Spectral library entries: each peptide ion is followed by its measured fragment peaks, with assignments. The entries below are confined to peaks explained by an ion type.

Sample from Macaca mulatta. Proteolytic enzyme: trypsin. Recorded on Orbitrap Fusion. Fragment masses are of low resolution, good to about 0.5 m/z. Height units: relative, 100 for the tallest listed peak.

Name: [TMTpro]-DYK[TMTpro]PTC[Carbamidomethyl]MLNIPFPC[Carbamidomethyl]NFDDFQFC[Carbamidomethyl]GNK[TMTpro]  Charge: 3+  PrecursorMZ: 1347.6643
451.29 9 y1
782.40 15 y4
809.40 13 b8++
866.41 64 b9++
922.97 100 b10++
929.42 18 y5
977.31 48 y13++
1015.55 18 b3
1045.37 22 b12++
1098.93 86 y15++
1155.50 16 y16++
1204.59 15 y7
1269.05 12 y18++
1319.55 21 y8
1419.28 16 b18++
1434.65 17 y9
1514.11 8 y22++
1617.83 24 b8
1731.90 27 b9
1811.18 8 y24++
1844.98 94 b10
1845.99 76 b10 M+1
1934.92 8 y13-H2O
1952.89 54 y13
1953.89 33 y13 M+1
Probability correct: 0.99

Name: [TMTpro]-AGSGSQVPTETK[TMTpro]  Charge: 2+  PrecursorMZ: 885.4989
376.31 10 b1
451.31 14 y1
520.28 13 b3
552.38 39 y2
577.26 11 b4
664.31 17 b5
681.37 17 y3
774.38 11 b6-H2O
782.34 6 y4
792.43 100 b6
793.46 17 b6 M+1
861.48 38 y5-H2O
863.49 41 a7
873.50 7 b7-H2O
874.47 7 b7-NH3
876.40 28 precursor-H2O++
879.53 79 y5
891.43 87 b7
978.53 30 y6
1088.51 6 y7-H2O
1106.57 7 y7
1193.63 8 y8
1218.63 27 b10
1250.69 10 y9
1319.65 14 b11
1394.75 24 y11
1395.69 6 y11 M+1
Probability correct: 0.99

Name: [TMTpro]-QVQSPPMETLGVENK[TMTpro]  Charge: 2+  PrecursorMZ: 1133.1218
433.25 14 b1
451.32 8 y1
532.39 10 b2
565.40 11 y2
632.48 4 a3
660.42 27 b3
694.47 18 y3
719.33 10 a4
729.35 12 b4-H2O
747.40 54 b4
748.42 9 b4 M+1
793.46 6 y4
850.53 21 y5
963.61 9 y6
964.48 5 y6 M+1
1064.63 11 y7
1065.56 5 y7 M+1
1072.55 6 b7
1201.70 7 b8
1302.81 9 b9
1387.74 5 a10
1415.63 9 b10
1421.68 15 y10
1500.82 4 y11-H2O
1501.79 6 y11-NH3
1518.78 100 y11
1571.78 23 b12
1605.82 37 y12
1606.64 5 y12 M+1
1700.79 11 b13
1701.83 7 b13 M+1
1733.92 8 y13
1734.89 7 y13 M+1
1815.89 8 y14-NH3
1832.98 11 y14
1833.97 5 y14 M+1
Probability correct: 0.99

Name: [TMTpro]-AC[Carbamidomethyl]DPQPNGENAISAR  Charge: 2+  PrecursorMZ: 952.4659
376.28 3 b1
536.31 3 b2
631.40 5 y6
632.35 1 y6 M+1
651.33 100 b3
876.43 13 b5
877.42 5 b5 M+1
1028.52 11 y10
1087.52 1 b7
1088.55 1 b7 M+1
1235.62 1 y12-H2O
1236.60 4 y12-NH3
1237.65 3 y12-NH3 M+1
1253.71 94 y12
1254.66 81 y12 M+1
1273.63 2 b9
1274.61 2 b9 M+1
1369.66 2 b10-H2O
1458.68 1 b11
1528.71 3 y14
1571.79 2 b12
Probability correct: 0.99

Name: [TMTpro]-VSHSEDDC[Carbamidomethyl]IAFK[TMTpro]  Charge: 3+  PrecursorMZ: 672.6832
451.26 60 y1
452.23 8 y1 M+1
480.17 6 b6++
537.68 25 b7++
598.35 71 y2
599.40 15 y2 M+1
617.73 74 b8++
628.19 9 b3
669.32 5 y3
709.83 100 b10++
782.45 16 y4
783.34 26 b11++
844.32 4 b5
942.44 7 y5
959.44 4 b6
1074.37 4 b7
Probability correct: 0.99